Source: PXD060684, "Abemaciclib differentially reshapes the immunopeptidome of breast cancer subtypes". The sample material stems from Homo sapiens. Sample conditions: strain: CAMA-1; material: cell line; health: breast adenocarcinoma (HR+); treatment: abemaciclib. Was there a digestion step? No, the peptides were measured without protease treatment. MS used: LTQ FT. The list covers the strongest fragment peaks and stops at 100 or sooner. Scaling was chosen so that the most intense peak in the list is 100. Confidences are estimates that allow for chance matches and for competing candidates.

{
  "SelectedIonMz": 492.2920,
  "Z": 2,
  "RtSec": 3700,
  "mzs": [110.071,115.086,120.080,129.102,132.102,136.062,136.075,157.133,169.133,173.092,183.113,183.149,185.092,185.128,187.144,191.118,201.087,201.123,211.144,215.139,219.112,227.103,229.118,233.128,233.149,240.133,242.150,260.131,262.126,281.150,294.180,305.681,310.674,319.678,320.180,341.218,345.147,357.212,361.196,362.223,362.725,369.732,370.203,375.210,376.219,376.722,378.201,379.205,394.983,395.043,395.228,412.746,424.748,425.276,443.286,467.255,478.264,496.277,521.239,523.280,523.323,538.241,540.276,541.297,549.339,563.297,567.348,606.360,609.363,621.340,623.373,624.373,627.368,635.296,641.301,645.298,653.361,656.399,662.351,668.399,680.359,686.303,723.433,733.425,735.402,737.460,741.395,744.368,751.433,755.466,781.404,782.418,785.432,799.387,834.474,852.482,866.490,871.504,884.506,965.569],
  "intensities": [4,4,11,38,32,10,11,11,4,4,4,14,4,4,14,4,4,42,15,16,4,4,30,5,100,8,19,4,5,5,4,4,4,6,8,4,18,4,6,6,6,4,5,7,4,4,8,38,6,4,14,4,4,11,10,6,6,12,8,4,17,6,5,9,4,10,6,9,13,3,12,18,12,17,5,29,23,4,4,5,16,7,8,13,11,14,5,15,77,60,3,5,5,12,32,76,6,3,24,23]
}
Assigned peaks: 132.102 -> y1, 233.149 -> y2, 443.286 -> y4, 627.368 -> y6, 755.466 -> y7, 884.506 -> y8, 229.118 -> b2, 357.212 -> b3, 541.297 -> b5, 319.678 -> b6++, 751.433 -> b7, 376.219 -> b7++, 852.482 -> b8, 215.139 -> y2-H2O, 425.276 -> y4-H2O, 609.363 -> y6-H2O, 737.460 -> y7-H2O, 866.490 -> y8-H2O, 310.674 -> b6-H2O++, 733.425 -> b7-H2O, 834.474 -> b8-H2O, 201.123 -> a2, 183.149 -> int. PL-CO, 185.092 -> int. PS, 211.144 -> int. PL, 395.228 -> int. PSPL, 496.277 -> int. PSPLT
Shortlist:
  VEKPSPLTL [0.99]
Precursor error: -0.5 ppm | Share of listed intensity explained: 51% | From protein: Coatomer subunit beta (COPB1, P53618) | Precursor neutral mass: 982.569 Da | Order not fixed by the main ion series: P4-S5